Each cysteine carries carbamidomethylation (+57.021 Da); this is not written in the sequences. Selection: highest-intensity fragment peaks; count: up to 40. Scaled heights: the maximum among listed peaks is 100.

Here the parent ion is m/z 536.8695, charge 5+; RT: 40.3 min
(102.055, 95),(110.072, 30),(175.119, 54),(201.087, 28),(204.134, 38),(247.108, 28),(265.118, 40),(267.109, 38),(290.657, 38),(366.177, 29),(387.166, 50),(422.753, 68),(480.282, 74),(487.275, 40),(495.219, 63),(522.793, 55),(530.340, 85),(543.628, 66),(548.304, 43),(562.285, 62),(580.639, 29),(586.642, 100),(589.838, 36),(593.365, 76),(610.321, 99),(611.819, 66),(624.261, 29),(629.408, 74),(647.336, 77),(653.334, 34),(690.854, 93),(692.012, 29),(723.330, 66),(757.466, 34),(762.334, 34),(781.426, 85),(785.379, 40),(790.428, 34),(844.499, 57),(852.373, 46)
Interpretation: VQ[Deamidated]HELDEAEERADIAESQVNKLR (95%)
Mods: deamidation on Q2
Explained intensity: 55%
Backbone bonds with an ion: 14 of 22
Neutral mass: 2679.311 Da
Stretches of unproven order: V1-H3, L5-D6, E10-D13, N20-L22
Fragment annotation: 175.12: y1 | 530.34: y4 | 629.41: y5 | 757.47: y6 | 844.50: y7 | 422.75: y7^2+ | 487.28: y8^2+ | 522.79: y9^2+ | 543.63: y14^3+ | 586.64: y15^3+ | 610.32: y16^3+ | 653.33: y17^3+ | 366.18: b3 | 495.22: b4 | 723.33: b6 | 852.37: b7 | 762.33: b13^2+ | 201.09: int EA | 267.11: int Q[Deamidated]H | 102.06: Imm-E | 110.07: Imm-H

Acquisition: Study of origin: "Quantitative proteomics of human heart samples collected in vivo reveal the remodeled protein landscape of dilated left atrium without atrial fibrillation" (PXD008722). Organism(s): Homo sapiens. Recorded for this sample: material: right atrium biopsy; clinical group: mitral valve regurgitation; fraction: 7. The protein sample was treated with trypsin for digestion. Spectra from Q Exactive, fragmentation method HCD.